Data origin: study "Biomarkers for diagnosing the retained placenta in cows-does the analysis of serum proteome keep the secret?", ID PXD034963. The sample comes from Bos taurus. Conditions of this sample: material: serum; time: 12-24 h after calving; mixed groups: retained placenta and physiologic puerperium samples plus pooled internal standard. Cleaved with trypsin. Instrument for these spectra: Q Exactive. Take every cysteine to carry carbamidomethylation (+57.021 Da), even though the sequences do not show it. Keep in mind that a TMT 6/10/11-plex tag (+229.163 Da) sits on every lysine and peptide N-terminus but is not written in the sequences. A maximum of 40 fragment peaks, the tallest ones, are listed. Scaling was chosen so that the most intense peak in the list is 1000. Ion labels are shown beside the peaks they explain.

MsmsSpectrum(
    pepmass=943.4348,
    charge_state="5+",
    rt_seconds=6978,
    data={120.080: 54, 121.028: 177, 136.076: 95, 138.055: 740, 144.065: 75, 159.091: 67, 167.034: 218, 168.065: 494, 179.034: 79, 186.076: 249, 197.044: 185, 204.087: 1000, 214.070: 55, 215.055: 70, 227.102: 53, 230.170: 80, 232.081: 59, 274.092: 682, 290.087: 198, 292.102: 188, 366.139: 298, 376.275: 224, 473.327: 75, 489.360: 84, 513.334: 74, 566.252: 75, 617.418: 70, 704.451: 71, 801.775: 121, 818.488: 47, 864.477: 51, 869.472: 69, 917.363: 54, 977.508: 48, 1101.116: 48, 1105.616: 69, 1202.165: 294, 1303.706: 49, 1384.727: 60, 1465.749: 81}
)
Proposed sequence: unidentified